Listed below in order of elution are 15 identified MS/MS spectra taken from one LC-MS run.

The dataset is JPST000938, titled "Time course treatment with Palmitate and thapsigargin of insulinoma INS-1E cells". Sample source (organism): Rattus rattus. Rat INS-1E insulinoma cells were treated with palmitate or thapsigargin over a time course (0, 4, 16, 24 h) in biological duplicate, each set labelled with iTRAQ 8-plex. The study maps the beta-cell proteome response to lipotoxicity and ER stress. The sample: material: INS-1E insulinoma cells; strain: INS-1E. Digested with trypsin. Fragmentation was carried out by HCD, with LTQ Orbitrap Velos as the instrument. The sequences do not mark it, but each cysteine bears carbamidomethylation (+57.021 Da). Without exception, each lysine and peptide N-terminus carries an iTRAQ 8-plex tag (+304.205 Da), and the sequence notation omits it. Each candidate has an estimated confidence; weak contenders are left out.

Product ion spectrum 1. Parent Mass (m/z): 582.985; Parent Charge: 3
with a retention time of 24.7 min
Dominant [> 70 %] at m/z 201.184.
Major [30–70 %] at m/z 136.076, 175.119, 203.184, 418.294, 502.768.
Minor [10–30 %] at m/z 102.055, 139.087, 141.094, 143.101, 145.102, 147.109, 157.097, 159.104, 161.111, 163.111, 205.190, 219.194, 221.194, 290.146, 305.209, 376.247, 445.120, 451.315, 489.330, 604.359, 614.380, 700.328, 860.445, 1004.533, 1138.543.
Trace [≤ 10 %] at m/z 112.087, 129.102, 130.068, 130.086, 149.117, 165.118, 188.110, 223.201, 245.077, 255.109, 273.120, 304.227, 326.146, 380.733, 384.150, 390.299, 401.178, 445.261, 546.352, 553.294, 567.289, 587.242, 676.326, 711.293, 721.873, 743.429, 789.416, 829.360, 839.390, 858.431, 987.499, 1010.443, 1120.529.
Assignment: IADREDEYK (0.99)
Theoretical neutral mass: 1745.9409 Da; Matched intensity: 30%; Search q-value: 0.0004; Order not fixed by the main ion series: none
Explained peaks: b1 418.294, Imm-Y 136.076, b6++ 502.768, y1 451.315, cleaved tag 305.209, b3 604.359, b2 489.330, Imm-E 102.055, y2 614.380, b6 1004.533, y3 743.429, int(DRE) 401.178, a1 390.299, y5 987.499, Imm-R-NH3 112.087, b7++ 567.289, y4 858.431, b4++ 380.733, b5++ 445.261

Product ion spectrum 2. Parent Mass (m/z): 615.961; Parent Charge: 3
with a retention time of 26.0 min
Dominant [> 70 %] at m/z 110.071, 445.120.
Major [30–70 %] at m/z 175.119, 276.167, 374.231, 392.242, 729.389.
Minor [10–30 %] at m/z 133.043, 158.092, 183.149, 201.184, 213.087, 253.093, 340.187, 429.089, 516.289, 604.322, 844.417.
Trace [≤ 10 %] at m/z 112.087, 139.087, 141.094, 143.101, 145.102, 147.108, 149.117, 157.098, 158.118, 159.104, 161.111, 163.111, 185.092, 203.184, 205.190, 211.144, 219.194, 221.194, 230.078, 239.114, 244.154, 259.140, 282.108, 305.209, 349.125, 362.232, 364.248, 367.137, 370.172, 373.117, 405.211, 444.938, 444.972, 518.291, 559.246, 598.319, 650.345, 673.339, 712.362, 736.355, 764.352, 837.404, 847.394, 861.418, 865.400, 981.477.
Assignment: SPDCTHDNPLETR (0.99)
Theoretical neutral mass: 1844.8630 Da; Matched intensity: 60%; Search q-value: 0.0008; Order not fixed by the main ion series: P2-D3, N8-P9
Explained peaks: Imm-H 110.071, y2 276.167, b1 392.242, y1 175.119, y6 729.389, b3 604.322, y7 844.417, y1-NH3 158.092, int(PD) 213.087, int(HD) 253.093, Imm-C(cam) 133.043, int(PLE) 340.187, int(PL-CO) 183.149, y6-NH3 712.362, y8 981.477, int(PL) 211.144, y2-NH3 259.140, b4 764.352, b7++ 559.246, y5-NH3 598.319, b5-H2O 847.394, cleaved tag 305.209, y3 405.211, int(DN) 230.078, int(HDN) 367.137, y4 518.291, int(PDC) 373.117, int(PD-CO) 185.092, int(TH) 239.114, a4 736.355, b5 865.400, Imm-R-NH3 112.087, a1 364.248, a5 837.404

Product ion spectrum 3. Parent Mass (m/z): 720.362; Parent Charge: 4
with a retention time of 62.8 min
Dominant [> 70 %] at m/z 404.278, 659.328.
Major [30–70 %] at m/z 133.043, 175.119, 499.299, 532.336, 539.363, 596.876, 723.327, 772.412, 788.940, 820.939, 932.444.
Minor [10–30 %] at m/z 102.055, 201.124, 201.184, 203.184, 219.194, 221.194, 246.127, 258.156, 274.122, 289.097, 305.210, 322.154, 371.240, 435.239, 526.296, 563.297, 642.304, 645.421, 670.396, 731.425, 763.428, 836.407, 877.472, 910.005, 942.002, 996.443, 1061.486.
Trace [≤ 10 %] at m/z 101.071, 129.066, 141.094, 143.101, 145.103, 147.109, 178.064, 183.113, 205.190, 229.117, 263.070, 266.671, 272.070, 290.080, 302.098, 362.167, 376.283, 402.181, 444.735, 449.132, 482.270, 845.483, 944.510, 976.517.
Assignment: VQLKDM[Oxidation]GEDLECLCQIM[Oxidation]R (0.99)
Theoretical neutral mass: 2877.4318 Da; Matched intensity: 77%; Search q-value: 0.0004; Order not fixed by the main ion series: G7-E8
Explained peaks: y5-CH4SO 659.328, b1 404.278, b9++ 820.939, y5 723.327, y7-CH4SO 932.444, b5++ 596.876, b4++ 539.363, Imm-C(cam) 133.043, b2 532.336, y6-CH4SO 772.412, y1 175.119, y4-CH4SO 499.299, y4 563.297, int(CL-CO) 246.127, y2 322.154, y7 996.443, y3 435.239, y3-CH4SO 371.240, y6 836.407, b11++ 942.002, y2-CH4SO 258.156, cleaved tag 305.210, b3 645.421, y8-CH4SO 1061.486, b8++ 763.428, int(CQ) 289.097, b6++ 670.396, int(DL-CO) 201.124, int(CL) 274.122, Imm-E 102.055, b10++ 877.472, y5++ 362.167, int(LCQ) 402.181, Imm-Q 101.071, a1 376.283, int(DM[Oxidation]GE) 449.132, int(DM[Oxidation]) 263.070, int(GED) 302.098, int(EC-H2O) 272.070, int(EC) 290.080, int(DL) 229.117

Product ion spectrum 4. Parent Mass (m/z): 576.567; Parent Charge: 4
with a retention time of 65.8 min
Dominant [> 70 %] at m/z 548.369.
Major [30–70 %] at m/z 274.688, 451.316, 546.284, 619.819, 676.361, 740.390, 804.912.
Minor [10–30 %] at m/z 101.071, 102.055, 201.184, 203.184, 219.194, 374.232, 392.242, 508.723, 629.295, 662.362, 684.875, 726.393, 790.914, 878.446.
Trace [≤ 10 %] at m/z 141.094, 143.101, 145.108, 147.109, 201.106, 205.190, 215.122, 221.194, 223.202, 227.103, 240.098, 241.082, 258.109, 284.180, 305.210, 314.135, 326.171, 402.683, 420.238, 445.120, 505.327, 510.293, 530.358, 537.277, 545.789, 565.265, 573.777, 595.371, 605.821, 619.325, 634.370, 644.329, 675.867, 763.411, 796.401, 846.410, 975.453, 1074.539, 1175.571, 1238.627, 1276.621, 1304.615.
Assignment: SLEEGRDFIQEFPK (0.99)
Theoretical neutral mass: 2302.2419 Da; Matched intensity: 65%; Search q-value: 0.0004; Order not fixed by the main ion series: G5-D7
Explained peaks: y2 548.369, y2++ 274.688, b8++ 619.819, b7++ 546.284, y1 451.316, b10++ 740.390, b9++ 676.361, b11++ 804.912, Imm-E 102.055, b1 392.242, Imm-Q 101.071, b12++ 878.446, b2 505.327, b3 634.370, cleaved tag 305.210, int(QE) 258.109, b4 763.411, b7-NH3 1074.539, int(QE-H2O) 240.098, y2-H2O 530.358, b11-NH3++ 796.401, b8 1238.627, b7-H2O++ 537.277

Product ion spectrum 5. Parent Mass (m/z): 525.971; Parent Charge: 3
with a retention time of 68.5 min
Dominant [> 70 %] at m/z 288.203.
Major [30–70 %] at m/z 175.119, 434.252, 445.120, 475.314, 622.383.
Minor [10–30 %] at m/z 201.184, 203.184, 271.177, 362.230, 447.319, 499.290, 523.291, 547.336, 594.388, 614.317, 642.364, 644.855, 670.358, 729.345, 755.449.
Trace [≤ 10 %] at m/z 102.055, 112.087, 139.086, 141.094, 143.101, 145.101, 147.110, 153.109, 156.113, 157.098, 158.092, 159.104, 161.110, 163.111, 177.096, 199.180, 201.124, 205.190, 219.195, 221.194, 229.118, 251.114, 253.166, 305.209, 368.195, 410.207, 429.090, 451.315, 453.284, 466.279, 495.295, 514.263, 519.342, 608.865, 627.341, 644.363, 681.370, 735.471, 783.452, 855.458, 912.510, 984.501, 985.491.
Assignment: ELVERLEDLR (0.85)
Theoretical neutral mass: 1574.8935 Da; Matched intensity: 36%; Order not fixed by the main ion series: V3-R5, L6-D8
Explained peaks: y2 288.203, y1 175.119, b1 434.252, b2 547.336, b8++ 644.855, y2-NH3 271.177, y1-NH3 158.092, Imm-R-NH3 112.087, Imm-E 102.055, cleaved tag 305.209, y4-H2O 514.263, b5++ 466.279, a2 519.342, y5-H2O 627.341, y6-H2O 783.452

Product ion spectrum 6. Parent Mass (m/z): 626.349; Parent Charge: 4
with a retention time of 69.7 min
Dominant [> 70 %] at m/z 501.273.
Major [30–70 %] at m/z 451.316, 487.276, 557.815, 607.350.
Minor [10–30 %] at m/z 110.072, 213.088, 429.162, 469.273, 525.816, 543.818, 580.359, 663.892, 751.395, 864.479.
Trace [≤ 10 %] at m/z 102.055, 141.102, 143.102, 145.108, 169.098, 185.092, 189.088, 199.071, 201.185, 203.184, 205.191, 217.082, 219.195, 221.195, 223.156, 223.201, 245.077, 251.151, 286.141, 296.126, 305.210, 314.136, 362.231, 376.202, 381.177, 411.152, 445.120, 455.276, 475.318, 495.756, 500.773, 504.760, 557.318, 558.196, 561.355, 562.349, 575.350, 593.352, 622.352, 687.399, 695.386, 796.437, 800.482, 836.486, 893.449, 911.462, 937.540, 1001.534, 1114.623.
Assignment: GLM[Oxidation]ELHLVLPAPDTDEK (0.99)
Theoretical neutral mass: 2501.3661 Da; Matched intensity: 77%; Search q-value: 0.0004; Order not fixed by the main ion series: P10-A11
Explained peaks: b6++ 501.273, b7++ 557.815, b8++ 607.350, y1 451.316, b5 864.479, int(PD) 213.088, Imm-H 110.072, y2 580.359, b9++ 663.892, b4 751.395, int(PDTD) 429.162, y3 695.386, y2-H2O 562.349, y6-H2O++ 495.756, int(DT) 217.082, b5-CH4SO 800.482, int(PD-CO) 185.092, y4 796.437, y5 911.462, int(PDT) 314.136, int(PA-CO) 141.102, y6++ 504.760, b6 1001.534, int(PA) 169.098, int(PDT-H2O) 296.126, y5-H2O 893.449, b4-CH4SO 687.399, cleaved tag 305.210, int(LH) 251.151, b2 475.318, b6-CH4SO 937.540, int(DT-CO) 189.088, int(PAPD) 381.177, int(LH-CO) 223.156, a5 836.486, int(DE) 245.077, int(PDTDE) 558.196, int(DT-H2O) 199.071, Imm-E 102.055, b7 1114.623, b1 362.231, b3 622.352

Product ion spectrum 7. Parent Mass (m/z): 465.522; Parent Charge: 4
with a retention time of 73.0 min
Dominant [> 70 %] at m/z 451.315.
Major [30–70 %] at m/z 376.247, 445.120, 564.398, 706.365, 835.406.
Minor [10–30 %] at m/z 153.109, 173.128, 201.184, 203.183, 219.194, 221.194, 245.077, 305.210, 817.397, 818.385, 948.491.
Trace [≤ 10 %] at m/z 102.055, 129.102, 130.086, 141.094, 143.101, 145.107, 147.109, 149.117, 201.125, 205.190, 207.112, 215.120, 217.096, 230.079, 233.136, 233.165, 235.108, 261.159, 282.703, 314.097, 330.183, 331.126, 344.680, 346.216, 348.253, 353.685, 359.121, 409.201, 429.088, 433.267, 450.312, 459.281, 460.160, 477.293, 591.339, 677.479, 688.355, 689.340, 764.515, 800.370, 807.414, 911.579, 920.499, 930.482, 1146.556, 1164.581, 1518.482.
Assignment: ATNDEIFSILK (0.99)
Theoretical neutral mass: 1858.0661 Da; Matched intensity: 68%; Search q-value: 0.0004; Order not fixed by the main ion series: none
Explained peaks: y1 451.315, b5 835.406, b1 376.247, y2 564.398, b4 706.365, b6 948.491, b5-H2O 817.397, int(DE) 245.077, cleaved tag 305.210, b5-NH3 818.385, int(SI-CO) 173.128, b3 591.339, int(FS-H2O) 217.096, b2-H2O 459.281, int(FS) 235.108, Imm-E 102.055, b2 477.293, y4 764.515, b6-H2O 930.482, a5 807.414, y2++ 282.703, b4-H2O 688.355, int(IF-CO) 233.165, int(FS-CO) 207.112, b8-H2O 1164.581, int(TND) 331.126, int(SI) 201.125, b4-NH3 689.340, int(ND) 230.079, a6 920.499, y3 677.479, int(IF) 261.159, a1 348.253, int(NDE) 359.121, y5 911.579, int(TNDE) 460.160

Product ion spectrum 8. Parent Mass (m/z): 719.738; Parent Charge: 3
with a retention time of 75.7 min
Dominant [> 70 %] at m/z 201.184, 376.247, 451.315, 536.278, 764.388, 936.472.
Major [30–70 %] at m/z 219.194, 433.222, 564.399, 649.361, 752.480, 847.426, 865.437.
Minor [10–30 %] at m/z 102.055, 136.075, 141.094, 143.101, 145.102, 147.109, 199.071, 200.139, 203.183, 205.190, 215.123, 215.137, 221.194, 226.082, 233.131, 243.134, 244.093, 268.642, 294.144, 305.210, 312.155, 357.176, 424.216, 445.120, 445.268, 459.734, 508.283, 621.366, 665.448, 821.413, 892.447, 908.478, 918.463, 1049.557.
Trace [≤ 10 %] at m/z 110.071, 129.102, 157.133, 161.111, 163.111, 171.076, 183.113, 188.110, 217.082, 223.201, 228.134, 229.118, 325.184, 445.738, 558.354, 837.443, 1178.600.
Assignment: ACIDTALENLSTLK (0.99)
Theoretical neutral mass: 2156.1972 Da; Matched intensity: 63%; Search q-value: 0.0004; Order not fixed by the main ion series: N9-L10
Explained peaks: y1 451.315, b6 936.472, b2 536.278, b1 376.247, b4 764.388, b5-H2O 847.426, b5 865.437, b3 649.361, y2 564.399, y4 752.480, b6-H2O 918.463, int(EN-H2O) 226.082, y3 665.448, cleaved tag 305.210, int(LE) 243.134, b7 1049.557, int(NL-CO) 200.139, a2 508.283, Imm-E 102.055, int(DT-H2O) 199.071, a3 621.366, a6 908.478, int(EN) 244.093, int(TL) 215.137, int(LEN) 357.176, int(NL) 228.134, int(DT) 217.082, int(ID) 229.118, b8 1178.600, a5 837.443

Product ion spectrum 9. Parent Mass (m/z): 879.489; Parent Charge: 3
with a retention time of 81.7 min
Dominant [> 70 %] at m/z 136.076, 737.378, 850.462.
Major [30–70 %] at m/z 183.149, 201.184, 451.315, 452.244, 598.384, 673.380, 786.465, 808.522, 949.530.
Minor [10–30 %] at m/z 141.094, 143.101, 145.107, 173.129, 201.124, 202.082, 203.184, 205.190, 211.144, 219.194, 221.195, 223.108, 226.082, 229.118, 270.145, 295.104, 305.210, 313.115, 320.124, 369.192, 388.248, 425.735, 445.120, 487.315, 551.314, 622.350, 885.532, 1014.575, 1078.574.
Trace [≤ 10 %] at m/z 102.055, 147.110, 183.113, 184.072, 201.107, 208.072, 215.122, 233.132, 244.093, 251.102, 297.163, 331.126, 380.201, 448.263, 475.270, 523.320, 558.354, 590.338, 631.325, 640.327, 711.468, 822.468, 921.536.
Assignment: M[Oxidation]VADLVENSYSISVPIFK (0.99)
Theoretical neutral mass: 2635.4393 Da; Matched intensity: 75%; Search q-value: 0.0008; Order not fixed by the main ion series: N8-V14
Explained peaks: b4 737.378, b5 850.462, Imm-Y 136.076, y4 808.522, b4-CH4SO 673.380, y2 598.384, b6 949.530, b1 452.244, y1 451.315, int(PI-CO) 183.149, b5-CH4SO 786.465, b2 551.314, b6-CH4SO 885.532, b7 1078.574, int(ENS-H2O) 313.115, int(PI) 211.144, b3 622.350, int(SY-CO) 223.108, int(SI-CO) 173.129, b7-CH4SO 1014.575, cleaved tag 305.210, int(NS) 202.082, int(EN-H2O) 226.082, int(DL) 229.118, b2-CH4SO 487.315, int(SI) 201.124, int(SY) 251.102, y3 711.468, b3-CH4SO 558.354, int(NS-H2O) 184.072, int(EN) 244.093, a2 523.320, Imm-E 102.055, int(ENS) 331.126, a5 822.468, int(SI-H2O) 183.113, a6 921.536

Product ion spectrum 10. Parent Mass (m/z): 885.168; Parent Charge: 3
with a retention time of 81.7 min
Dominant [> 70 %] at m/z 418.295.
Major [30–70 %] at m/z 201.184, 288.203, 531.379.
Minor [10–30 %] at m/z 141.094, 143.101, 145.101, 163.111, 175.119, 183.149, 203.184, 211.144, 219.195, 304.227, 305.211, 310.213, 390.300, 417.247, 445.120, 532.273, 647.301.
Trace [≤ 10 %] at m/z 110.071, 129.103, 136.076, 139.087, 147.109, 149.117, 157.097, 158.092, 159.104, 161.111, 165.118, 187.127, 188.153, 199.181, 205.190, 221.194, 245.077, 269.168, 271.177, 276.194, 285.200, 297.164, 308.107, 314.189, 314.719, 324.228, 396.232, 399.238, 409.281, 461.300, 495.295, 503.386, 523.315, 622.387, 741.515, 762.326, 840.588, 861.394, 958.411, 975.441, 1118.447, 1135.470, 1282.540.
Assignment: IIPLVVKFCNVDDDELR (0.99)
Theoretical neutral mass: 2652.4770 Da; Matched intensity: 62%; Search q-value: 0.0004; Order not fixed by the main ion series: P3-L4, V6-K7
Explained peaks: b1 418.295, b2 531.379, y2 288.203, int(IP) 211.144, y1 175.119, cleaved tag 305.211, y3 417.247, y4 532.273, a1 390.300, y5 647.301, int(IP-CO) 183.149, int(PLV) 310.213, b4 741.515, y1-NH3 158.092, y10 1282.540, y6 762.326, y9 1135.470, y2-NH3 271.177, y8 975.441, a2 503.386, b5 840.588, y3-H2O 399.238, y7 861.394, int(IPL) 324.228, int(DE) 245.077, int(PLVV) 409.281, y8-NH3 958.411, y9-NH3 1118.447, int(FC) 308.107

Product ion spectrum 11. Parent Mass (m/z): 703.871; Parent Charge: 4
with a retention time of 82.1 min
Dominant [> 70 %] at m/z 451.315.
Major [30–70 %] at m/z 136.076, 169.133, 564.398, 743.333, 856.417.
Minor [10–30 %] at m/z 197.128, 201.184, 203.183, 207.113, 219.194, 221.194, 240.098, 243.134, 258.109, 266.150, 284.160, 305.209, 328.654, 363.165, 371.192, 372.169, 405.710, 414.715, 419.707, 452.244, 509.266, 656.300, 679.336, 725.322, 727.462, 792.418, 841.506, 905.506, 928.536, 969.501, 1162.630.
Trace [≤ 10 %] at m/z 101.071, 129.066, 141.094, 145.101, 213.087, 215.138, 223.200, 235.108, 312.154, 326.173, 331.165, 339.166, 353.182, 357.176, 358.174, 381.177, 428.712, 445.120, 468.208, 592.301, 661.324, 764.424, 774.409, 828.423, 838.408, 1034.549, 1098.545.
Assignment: M[Oxidation]GM[Oxidation]SIIEQLDPVSFSNYLK (0.99)
Theoretical neutral mass: 2811.4648 Da; Matched intensity: 74%; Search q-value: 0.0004; Order not fixed by the main ion series: Q8-V12, S13-F14
Explained peaks: y1 451.315, y2 564.398, b5 856.417, Imm-Y 136.076, b4 743.333, int(PV-CO) 169.133, b1 452.244, b6 969.501, int(EQ-H2O) 240.098, int(PVS-H2O) 266.150, int(PV) 197.128, b4-H2O 725.322, b3 656.300, b2 509.266, int(PVS) 284.160, b5-CH4SO 792.418, int(IE) 243.134, y3 727.462, y5 928.536, int(SF-CO) 207.113, int(IEQ) 371.192, b6-CH4SO 905.506, y4 841.506, y7 1162.630, int(EQ) 258.109, b4-CH4SO 679.336, cleaved tag 305.209, int(QLD) 357.176, b5-H2O 838.408, b7 1098.545, int(IEQ-H2O) 353.182, int(DPV) 312.154, Imm-Q 101.071, int(DP) 213.087, b7-CH4SO 1034.549, int(SF) 235.108, a5 828.423, int(IE-CO) 215.138, b3-CH4SO 592.301, int(LDP) 326.173

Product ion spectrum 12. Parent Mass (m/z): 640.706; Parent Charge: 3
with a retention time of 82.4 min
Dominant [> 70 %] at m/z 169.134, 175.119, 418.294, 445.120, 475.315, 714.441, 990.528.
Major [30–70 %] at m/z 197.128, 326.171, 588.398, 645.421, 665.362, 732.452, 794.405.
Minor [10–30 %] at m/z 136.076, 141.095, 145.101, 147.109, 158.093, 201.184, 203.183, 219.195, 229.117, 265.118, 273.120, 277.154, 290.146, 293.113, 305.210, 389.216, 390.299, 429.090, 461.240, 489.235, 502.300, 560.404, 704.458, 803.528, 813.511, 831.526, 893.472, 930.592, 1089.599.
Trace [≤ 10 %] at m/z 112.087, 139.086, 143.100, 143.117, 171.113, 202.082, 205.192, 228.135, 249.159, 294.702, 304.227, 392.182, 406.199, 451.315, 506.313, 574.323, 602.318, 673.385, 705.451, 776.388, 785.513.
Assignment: LGLGSVVPVEYLVDR (0.99)
Theoretical neutral mass: 1919.1035 Da; Matched intensity: 82%; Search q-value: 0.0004; Order not fixed by the main ion series: none
Explained peaks: b2 475.315, int(VP-CO) 169.134, y1 175.119, b5-H2O 714.441, b1 418.294, y8 990.528, b5 732.452, int(PVE) 326.171, int(VP) 197.128, b4 645.421, y5 665.362, b3 588.398, y6 794.405, int(PVEY) 489.235, y9 1089.599, a5 704.458, b7 930.592, b6 831.526, b6-H2O 813.511, Imm-Y 136.076, y2-NH3 273.120, int(EY) 293.113, a3 560.404, a1 390.299, int(YL) 277.154, cleaved tag 305.210, y7 893.472, int(EY-CO) 265.118, a6 803.528, y2 290.146, y3 389.216, int(VE) 229.117, y1-NH3 158.093, y4 502.300, int(YL-CO) 249.159, int(EYL) 406.199, int(VEY) 392.182, int(PVEYL) 602.318, y6-H2O 776.388, int(GL) 171.113, int(GL-CO) 143.117, a5 13C 705.451, int(GLG) 228.135, Imm-R-NH3 112.087

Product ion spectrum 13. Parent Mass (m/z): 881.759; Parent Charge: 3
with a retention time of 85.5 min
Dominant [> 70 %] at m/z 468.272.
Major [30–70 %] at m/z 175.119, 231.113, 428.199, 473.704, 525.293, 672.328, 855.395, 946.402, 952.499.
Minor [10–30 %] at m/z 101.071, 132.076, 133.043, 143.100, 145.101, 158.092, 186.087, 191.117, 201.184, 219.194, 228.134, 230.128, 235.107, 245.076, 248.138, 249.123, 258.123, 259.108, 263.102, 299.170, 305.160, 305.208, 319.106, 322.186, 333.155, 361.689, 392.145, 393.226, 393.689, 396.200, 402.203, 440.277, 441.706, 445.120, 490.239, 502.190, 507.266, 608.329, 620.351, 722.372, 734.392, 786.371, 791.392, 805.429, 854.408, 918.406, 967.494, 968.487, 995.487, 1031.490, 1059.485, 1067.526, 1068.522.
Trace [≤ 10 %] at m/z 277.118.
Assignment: YGM[Oxidation]NCLIQFEDFANLNAFR (0.99)
Theoretical neutral mass: 2642.2564 Da; Matched intensity: 70%; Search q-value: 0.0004; Order not fixed by the main ion series: I7-E10
Explained peaks: b1 468.272, b2 525.293, y1 175.119, b5 946.402, b3 672.328, y8 952.499, b4 786.371, y6 734.392, y7 805.429, y4 507.266, int(FED) 392.145, y1-NH3 158.092, b4-CH4SO 722.372, a1 440.277, y2-NH3 305.160, y5 620.351, y2 322.186, b6 1059.485, y9 13C 1068.522, int(DF-CO) 235.107, Imm-C(cam) 133.043, y9 1067.526, int(NL) 228.134, b3-CH4SO 608.329, b6-CH4SO 995.487, int(FE-CO) 249.123, int(ED) 245.076, y3 393.226, cleaved tag 305.208, a5 918.406, int(FE-H2O) 259.108, int(FAN) 333.155, y4-NH3 490.239, int(AN) 186.087, Imm-Q 101.071, int(GM[Oxidation]N) 319.106, int(DF) 263.102, int(ANL) 299.170, a6 1031.490, int(FE) 277.118

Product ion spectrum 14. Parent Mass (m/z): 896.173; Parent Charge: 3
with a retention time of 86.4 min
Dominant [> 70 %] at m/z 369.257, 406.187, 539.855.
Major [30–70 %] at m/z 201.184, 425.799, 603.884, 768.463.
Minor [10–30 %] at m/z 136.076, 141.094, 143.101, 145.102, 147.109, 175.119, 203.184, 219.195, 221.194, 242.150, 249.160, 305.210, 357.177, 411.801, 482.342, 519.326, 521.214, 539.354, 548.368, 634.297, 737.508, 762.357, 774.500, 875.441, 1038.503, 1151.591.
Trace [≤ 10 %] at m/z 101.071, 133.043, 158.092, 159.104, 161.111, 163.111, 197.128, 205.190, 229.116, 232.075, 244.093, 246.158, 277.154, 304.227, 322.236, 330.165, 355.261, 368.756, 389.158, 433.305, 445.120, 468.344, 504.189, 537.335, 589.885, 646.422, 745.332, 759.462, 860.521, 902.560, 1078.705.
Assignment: KLLDQLTDIYLQLDCAR (0.99)
Theoretical neutral mass: 2685.4985 Da; Matched intensity: 66%; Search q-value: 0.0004; Order not fixed by the main ion series: L6-D8
Explained peaks: b4++ 539.855, b1++ 369.257, y3 406.187, b5++ 603.884, b2++ 425.799, b8++ 768.463, y1 175.119, Imm-Y 136.076, y7 875.441, y8 1038.503, b3++ 482.342, y6 762.357, y9 1151.591, y4 521.214, cleaved tag 305.210, b1 737.508, y5 634.297, int(QL) 242.150, int(IY-CO) 249.160, int(LDQ) 357.177, y3-NH3 389.158, int(LTD) 330.165, y1-NH3 158.092, y6-NH3 745.332, int(IY) 277.154, b4 1078.705, Imm-C(cam) 133.043, y2 246.158, Imm-Q 101.071, int(DQ) 244.093, y4-NH3 504.189, b8-H2O++ 759.462, int(CA) 232.075, int(LD) 229.116

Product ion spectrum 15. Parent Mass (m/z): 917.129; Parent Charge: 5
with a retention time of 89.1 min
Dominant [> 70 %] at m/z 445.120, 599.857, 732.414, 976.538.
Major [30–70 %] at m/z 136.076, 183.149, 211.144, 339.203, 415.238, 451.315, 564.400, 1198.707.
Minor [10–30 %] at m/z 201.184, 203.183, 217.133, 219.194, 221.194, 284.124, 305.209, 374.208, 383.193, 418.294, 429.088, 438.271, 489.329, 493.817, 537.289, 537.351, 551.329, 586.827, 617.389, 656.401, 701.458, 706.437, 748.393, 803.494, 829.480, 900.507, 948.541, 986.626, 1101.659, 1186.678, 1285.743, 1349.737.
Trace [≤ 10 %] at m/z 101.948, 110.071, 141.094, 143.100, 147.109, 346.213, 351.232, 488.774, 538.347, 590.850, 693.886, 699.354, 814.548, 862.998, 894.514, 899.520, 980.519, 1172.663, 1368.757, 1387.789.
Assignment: LAQDPFPLYPGEVLEKDITPLQVVLPNTALHLK (0.90)
Theoretical neutral mass: 4580.6390 Da; Matched intensity: 46%; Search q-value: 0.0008; Order not fixed by the main ion series: P5-F6, P7-L8, P10-N27, T28-A29
Explained peaks: b6 976.538, b4 732.414, int(PLQ) 339.203, y1 451.315, Imm-Y 136.076, y2 564.400, b1 418.294, int(PLQV) 438.271, b3 617.389, y3 701.458, int(PGE) 284.124, b8 1186.678, b2 489.329, y6++ 493.817, int(PGEV) 383.193, y6 986.626, int(PLY) 374.208, a6 948.541, cleaved tag 305.209, b9 1349.737, y3++ 351.232, y8-NH3++ 590.850, y4 814.548, Imm-H 110.071